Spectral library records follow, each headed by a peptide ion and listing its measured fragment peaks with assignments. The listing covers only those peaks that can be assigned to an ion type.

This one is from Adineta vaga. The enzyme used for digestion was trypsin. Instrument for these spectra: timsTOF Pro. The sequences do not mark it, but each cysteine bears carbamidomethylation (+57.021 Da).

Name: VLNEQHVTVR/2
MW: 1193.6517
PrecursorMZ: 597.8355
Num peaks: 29
244.093 10 internal-NE
327.206 12 b3
357.178 10 internal-LNE
361.209 5 y6-H2O++
372.154 5 internal-NEQ
375.236 27 y3
425.731 13 y7-H2O++
456.248 17 b4
474.304 44 y4
483.244 14 y8-NH3++
491.758 69 y8++
539.290 9 y9-H2O++
539.783 6 y9-NH3++
548.302 77 y9++
588.823 7 precursor-H2O++
589.324 19 precursor-NH3++
594.338 9 y5-NH3
611.362 78 y5
693.366 11 a6
721.362 13 b6
722.397 10 y6-NH3
739.422 71 y6
820.432 20 b7
850.449 11 y7-H2O
868.465 45 y7
921.471 6 b8
965.482 15 y8-NH3
982.506 100 y8
1095.588 18 y9
Conf.: 99%

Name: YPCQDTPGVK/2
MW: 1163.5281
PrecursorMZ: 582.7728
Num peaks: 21
246.183 3 y2
261.122 5 b2
303.199 4 y3
386.152 7 internal-PCQ
400.257 22 y4
452.719 8 y8++
492.732 6 y9-NH3++
501.176 6 internal-PCQD
501.241 100 y9++
501.301 10 y5
602.225 8 internal-PCQDT
616.331 21 y6
664.238 6 b5
726.369 8 y7-H2O
727.363 21 y7-NH3
744.390 34 y7
886.407 4 y8-H2O
887.395 5 y8-NH3
904.420 51 y8
919.368 9 b8
1001.472 16 y9
Conf.: 99%

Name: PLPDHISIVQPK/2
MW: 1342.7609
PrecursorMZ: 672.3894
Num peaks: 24
244.166 26 y2
350.145 24 internal-PDH
355.199 22 y3-NH3
372.223 9 y3
461.282 16 y8++
463.227 6 internal-LPDH
471.287 8 y4
518.795 7 y9++
550.266 18 internal-PDHIS
558.313 9 y10-H2O++
558.807 14 y10-NH3++
567.320 77 y10++
567.821 100 y10++ isotope
623.863 33 y11++
663.347 10 internal-PDHISI
760.395 7 b7
784.488 18 y7
873.476 16 b8
972.547 9 b9
1036.589 14 y9
1100.614 10 b10
1101.622 14 b10 isotope
1133.630 19 y10
1134.640 21 y10 isotope
Conf.: 99%